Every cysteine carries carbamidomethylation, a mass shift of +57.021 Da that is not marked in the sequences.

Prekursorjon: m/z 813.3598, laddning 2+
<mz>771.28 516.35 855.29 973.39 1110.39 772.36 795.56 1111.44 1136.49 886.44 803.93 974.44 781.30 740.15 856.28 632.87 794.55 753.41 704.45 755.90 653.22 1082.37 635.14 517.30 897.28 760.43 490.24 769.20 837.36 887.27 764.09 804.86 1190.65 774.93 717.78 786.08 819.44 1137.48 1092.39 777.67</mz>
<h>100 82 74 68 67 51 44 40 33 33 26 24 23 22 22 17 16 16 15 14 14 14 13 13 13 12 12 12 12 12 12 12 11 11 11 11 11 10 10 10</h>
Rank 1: SSEDAYSDPGTPMLR (confidence 90%)
Mods: none; Elemental formula: C67H104N18O27S; Precursor error: +0.7 ppm; Backbone bonds with an ion: 5 of 14; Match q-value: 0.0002; Neutral mass: 1624.705 Da; Order not fixed by the main ion series: S1-A5, P9-T11, P12-R15
Fragment annotation:
- 516.35: y4
- 771.28: y7
- 886.44: y8
- 973.39: y9
- 1136.49: y10
- 490.24: b5
- 653.22: b6
- 740.15: b7
- 855.29: b8
- 1110.39: b11
- 753.41: y7-H2O
- 635.14: b6-H2O
- 1092.39: b11-H2O
- 1082.37: a11
- 517.30: y4 M+1
- 772.36: y7 M+1
- 856.28: b8 M+1
- 887.27: y8 M+1
- 974.44: y9 M+1
- 1111.44: b11 M+1
- 1137.48: y10 M+1

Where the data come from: Species of origin: Ceratopteris richardii. Experimental condition: run type: fraction series; material: frond extract; extract: native extract, size exclusion chromatography. Protein digestion was performed with trypsin. Tandem mass spectra were obtained on Orbitrap Fusion. MS2 resolution: low (0.5 m/z tolerance).